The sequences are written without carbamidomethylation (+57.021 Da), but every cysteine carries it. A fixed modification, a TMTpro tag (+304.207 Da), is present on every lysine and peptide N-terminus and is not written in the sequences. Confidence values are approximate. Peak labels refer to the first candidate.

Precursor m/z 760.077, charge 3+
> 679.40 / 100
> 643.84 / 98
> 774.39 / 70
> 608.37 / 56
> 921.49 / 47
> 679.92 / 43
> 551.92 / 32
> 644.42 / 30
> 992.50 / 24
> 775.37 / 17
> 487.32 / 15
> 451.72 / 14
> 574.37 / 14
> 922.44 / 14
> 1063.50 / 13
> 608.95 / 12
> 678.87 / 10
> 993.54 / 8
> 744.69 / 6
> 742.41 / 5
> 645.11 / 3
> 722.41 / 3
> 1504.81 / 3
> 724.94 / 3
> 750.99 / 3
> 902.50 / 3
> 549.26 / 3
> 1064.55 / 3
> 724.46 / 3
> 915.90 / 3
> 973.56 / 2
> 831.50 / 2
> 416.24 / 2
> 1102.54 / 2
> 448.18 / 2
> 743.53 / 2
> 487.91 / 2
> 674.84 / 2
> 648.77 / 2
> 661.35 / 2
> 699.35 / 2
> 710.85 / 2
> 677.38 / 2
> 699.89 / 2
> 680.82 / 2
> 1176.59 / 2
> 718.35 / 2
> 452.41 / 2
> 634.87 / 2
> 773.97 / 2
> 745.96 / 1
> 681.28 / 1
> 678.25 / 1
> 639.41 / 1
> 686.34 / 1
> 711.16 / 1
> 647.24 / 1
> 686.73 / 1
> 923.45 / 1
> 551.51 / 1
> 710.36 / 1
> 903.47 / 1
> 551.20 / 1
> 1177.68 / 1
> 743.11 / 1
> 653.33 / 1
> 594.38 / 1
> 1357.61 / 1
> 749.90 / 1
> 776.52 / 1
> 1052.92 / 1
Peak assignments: 448.18 -> y3+, 549.26 -> y4+, 774.39 -> y6+, 921.49 -> y7+, 992.50 -> y8+, 1063.50 -> y9+, 1176.59 -> y10+, 724.46 -> y13++, 831.50 -> b6+, 416.24 -> b6++, 902.50 -> b7+, 451.72 -> b7++, 973.56 -> b8+, 487.32 -> b8++, 1102.54 -> b9+, 551.92 -> b9++, 608.37 -> b10++, 643.84 -> b11++, 679.40 -> b12++, 1504.81 -> b13+, 915.90 -> b16++, 775.37 -> y6+ iso1, 903.47 -> b7+ iso1, 922.44 -> y7+ iso1, 993.54 -> y8+ iso1, 1064.55 -> y9+ iso1, 1177.68 -> y10+ iso1
Peptide: AAAEALAAEIAAFPQTCLR 99%
Matched intensity: 75%
Bond coverage: 10 of 18
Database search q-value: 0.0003
From protein: Enoyl-CoA hydratase (KY5_1887c, A0A291Q5Y6)
Location: 184-202
Neutral mass: 2277.209 Da
Order not fixed by the main ion series: A1-L6, P14-Q15, C17-R19

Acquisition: Sample organism: Streptomyces formicae. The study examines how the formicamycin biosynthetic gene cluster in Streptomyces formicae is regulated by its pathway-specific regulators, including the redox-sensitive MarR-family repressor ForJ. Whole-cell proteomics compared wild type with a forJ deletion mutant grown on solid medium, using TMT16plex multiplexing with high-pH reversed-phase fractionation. Experimental condition: material: whole-cell biomass; medium: SFM agar; time: 5 days growth. Protease: trypsin. Spectra were recorded on Orbitrap Eclipse using CID fragmentation. Low-resolution MS/MS; allow 0.5 m/z on fragment masses.